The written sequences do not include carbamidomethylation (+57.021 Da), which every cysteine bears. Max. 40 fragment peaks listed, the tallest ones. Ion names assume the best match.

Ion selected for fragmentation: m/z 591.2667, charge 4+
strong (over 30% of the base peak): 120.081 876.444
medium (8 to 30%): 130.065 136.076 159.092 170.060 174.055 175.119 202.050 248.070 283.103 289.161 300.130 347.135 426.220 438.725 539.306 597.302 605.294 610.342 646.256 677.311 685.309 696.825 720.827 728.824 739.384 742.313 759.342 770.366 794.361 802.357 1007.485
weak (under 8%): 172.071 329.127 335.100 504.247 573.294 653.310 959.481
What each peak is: y1 = 175.119 | y2 = 289.161 | y3 = 426.220 | y4 = 539.306 | y5 = 610.342 | y6 = 739.384 | y7 = 876.444 | y7^2+ = 438.725 | y10^2+ = 605.294 | y11^2+ = 685.309 | y12^2+ = 728.824 | y13^2+ = 802.357 | b2 = 347.135 | b5 = 646.256 | b6 = 759.342 | y8-64 = 959.481 | y10-64^2+ = 573.294 | y11-64^2+ = 653.310 | y12-64^2+ = 696.825 | b2-18 = 329.127 | b6-17 = 742.313 | GN internal = 172.071 | SC internal = 248.070 | QGN internal = 300.130 | SCS internal = 335.100 | imm. F = 120.081 | imm. W = 159.092
Possible sequences:
  W[Dioxidation]QQGNIFSCSVM[Oxidation]HEALHNR - 0.90
Modified residues: dioxidation on W1 and oxidation on M12 | Elemental formula: C99H148N32O32S2 | Error: -0.1 ppm | Matched intensity: 76% | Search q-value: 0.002 | Taxon: Homo sapiens | Observed mass: 2361.038 Da | Residues whose order the peaks leave open: W1-Q2, Q3-N5, S10-M12

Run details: Taxon: Homo sapiens. Sample conditions: material: serum; clinical group: HLA-conferred type 1 diabetes risk; time: time of delivery. The sample was digested using trypsin. The measurements used Q Exactive HF as the mass spectrometer and HCD for fragmentation.